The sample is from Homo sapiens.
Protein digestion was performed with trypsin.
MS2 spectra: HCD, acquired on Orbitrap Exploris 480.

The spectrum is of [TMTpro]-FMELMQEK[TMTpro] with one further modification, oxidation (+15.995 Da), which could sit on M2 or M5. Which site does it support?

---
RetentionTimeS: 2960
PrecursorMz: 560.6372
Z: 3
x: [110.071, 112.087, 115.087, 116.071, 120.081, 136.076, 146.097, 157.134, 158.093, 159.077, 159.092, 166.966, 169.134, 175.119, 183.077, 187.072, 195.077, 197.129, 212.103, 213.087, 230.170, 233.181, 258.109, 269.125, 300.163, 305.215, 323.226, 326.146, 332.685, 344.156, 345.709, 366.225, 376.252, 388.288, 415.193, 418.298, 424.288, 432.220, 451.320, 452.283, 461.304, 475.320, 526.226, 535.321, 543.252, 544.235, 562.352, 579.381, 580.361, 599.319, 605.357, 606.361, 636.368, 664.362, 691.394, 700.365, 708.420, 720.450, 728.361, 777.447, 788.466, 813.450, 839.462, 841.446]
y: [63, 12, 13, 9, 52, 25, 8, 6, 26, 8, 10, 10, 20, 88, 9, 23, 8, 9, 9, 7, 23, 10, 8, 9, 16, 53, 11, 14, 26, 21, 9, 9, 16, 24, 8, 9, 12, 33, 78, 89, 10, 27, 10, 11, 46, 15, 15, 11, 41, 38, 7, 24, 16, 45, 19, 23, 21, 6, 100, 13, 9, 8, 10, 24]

The modified residue is M2: [TMTpro]-FM[Oxidation]ELMQEK[TMTpro]. It is M2, and not M5, that fits b2 at 599.319, b3 at 728.361 and b4 at 841.446.

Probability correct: 99%
Annotated peaks:
120.081	immonium F
305.215	tag ion
345.709	y3-H2O^2
424.288	a1
451.320	y1
452.283	b1
535.321	b2-CH4SO
562.352	y2-H2O
580.361	y2
599.319	b2
664.362	b3-CH4SO
691.394	y3-NH3
700.365	a3
708.420	y3
728.361	b3
777.447	b4-CH4SO
813.450	a4
839.462	y4
841.446	b4